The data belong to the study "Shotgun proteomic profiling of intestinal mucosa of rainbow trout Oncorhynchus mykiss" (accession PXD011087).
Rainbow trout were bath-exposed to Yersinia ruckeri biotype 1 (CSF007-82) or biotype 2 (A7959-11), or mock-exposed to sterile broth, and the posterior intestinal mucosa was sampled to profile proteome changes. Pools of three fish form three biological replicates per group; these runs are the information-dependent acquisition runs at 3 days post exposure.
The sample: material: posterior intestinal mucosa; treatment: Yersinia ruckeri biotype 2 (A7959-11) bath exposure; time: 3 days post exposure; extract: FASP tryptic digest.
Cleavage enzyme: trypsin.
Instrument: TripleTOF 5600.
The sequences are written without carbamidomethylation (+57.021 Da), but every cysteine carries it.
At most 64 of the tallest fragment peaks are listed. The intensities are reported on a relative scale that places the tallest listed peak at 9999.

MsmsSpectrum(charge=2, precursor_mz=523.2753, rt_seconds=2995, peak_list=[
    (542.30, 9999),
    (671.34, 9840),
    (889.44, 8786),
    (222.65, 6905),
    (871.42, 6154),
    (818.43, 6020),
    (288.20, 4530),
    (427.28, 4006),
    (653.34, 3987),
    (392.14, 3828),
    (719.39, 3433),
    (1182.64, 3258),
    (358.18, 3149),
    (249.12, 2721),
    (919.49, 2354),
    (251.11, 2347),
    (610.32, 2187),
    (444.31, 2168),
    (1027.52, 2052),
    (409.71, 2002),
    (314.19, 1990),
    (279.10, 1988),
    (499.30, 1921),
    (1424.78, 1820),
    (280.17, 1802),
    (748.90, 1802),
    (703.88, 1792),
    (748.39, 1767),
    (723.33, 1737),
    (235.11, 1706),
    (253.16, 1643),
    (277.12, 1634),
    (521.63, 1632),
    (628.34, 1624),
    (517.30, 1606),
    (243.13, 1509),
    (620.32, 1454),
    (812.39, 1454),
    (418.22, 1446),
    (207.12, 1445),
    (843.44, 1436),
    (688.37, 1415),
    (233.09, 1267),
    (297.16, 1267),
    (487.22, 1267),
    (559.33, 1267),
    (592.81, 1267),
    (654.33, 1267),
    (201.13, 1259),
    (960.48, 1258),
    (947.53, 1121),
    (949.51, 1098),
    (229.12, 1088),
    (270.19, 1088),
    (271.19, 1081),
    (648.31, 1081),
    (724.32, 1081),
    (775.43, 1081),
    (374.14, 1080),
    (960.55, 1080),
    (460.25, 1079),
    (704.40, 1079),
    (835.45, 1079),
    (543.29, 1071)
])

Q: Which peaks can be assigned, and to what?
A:
280.17	y4++
314.19	y2-NH3
358.18	b3
409.71	y6-NH3++
418.22	y6++
427.28	y3-NH3
444.31	y3
487.22	b4
542.30	y4-NH3
559.33	y4
671.34	y5-NH3
688.37	y5
818.43	y6-NH3
835.45	y6
843.44	a7
871.42	b7

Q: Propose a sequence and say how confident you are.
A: [Gln->pyro-Glu]-QVFEDLRR
Posterior probability: 98%

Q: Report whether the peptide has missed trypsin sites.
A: 1, C-terminal to R7.

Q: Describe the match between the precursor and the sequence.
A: m/z (calc) = 523.2749; error = +0.8 ppm.

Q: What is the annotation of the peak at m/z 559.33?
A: m/z 559.33, ion y4, the last 4 residues (DLRR), charge 1+.

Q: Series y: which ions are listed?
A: y3, y4, y5 and y6.